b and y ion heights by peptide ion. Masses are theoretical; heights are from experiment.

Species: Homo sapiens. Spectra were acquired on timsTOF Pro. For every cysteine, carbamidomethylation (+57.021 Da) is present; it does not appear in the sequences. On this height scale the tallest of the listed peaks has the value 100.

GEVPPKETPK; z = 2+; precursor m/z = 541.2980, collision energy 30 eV
1) 244.166   81 <y_2>
2) 286.140   21 <b_3>
3) 474.256   46 <y_4>
4) 602.351   48 <y_5>
5) 699.404   100 <y_6>
6) 737.383   32 <b_7>
7) 796.456   90 <y_7>
8) 838.430   9 <b_8>
9) 895.525   33 <y_8>

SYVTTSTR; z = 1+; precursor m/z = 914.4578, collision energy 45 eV
1) 350.171   100 <b_3>
2) 451.219   44 <b_4>
3) 464.246   35 <y_4>
4) 552.266   22 <b_5>
5) 565.294   61 <y_5>
6) 639.298   21 <b_6>

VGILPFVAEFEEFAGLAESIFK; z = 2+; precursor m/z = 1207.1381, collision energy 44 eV
1) 294.181   96 <y_2>
2) 383.265   17 <b_4>
3) 480.318   65 <b_5>
4) 623.340   94 <y_5>
5) 627.386   19 <b_6>
6) 694.377   23 <y_6>
7) 726.455   46 <b_7>
8) 807.461   50 <y_7>
9) 864.483   77 <y_8>
10) 1073.603   77 <b_10>
11) 1082.588   19 <y_10>
12) 1211.631   100 <y_11>
13) 1340.673   21 <y_12>

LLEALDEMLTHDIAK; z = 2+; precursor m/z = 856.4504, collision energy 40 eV
1) 218.150   68 <y_2>
2) 227.175   84 <b_2>
3) 331.234   35 <y_3>
4) 356.218   100 <b_3>
5) 427.255   93 <b_4>
6) 446.261   46 <y_4>
7) 540.339   48 <b_5>
8) 583.320   90 <y_5>
9) 655.366   43 <b_6>
10) 684.367   79 <y_6>
11) 784.409   19 <b_7>
12) 797.452   43 <y_7>
13) 915.449   46 <b_8>
14) 928.492   9 <y_8>
15) 1028.533   41 <b_9>
16) 1057.535   62 <y_9>
17) 1129.581   35 <b_10>
18) 1172.562   50 <y_10>
19) 1266.640   9 <b_11>
20) 1285.646   21 <y_11>
21) 1356.683   21 <y_12>
22) 1381.667   19 <b_12>
23) 1485.725   35 <y_13>
24) 1494.751   44 <b_13>
25) 1565.788   21 <b_14>

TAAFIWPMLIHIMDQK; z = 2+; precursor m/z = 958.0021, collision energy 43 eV
1) 391.198   67 <b_4>
2) 504.282   65 <b_5>
3) 521.239   20 <y_4>
4) 690.361   43 <b_6>
5) 771.382   100 <y_6>
6) 1225.643   72 <y_10>
7) 1411.723   78 <y_11>
8) 1525.806   44 <b_13>
9) 1640.833   76 <b_14>

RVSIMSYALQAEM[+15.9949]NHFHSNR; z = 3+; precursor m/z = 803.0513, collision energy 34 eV
1) 675.348   62 <b_12^2>
2) 750.344   54 <y_12^2>
3) 785.863   55 <y_13^2>
4) 797.380   29 <y_6>
5) 837.429   100 <b_7>
6) 908.466   33 <b_8>
7) 1016.480   60 <b_17^2>
8) 1126.023   93 <y_19^2>

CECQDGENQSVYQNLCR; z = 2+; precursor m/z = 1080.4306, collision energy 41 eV
1) 690.335   100 <y_5>
2) 693.197   75 <b_5>
3) 879.261   71 <b_7>
4) 1307.463   36 <b_11>
5) 1467.665   72 <y_12>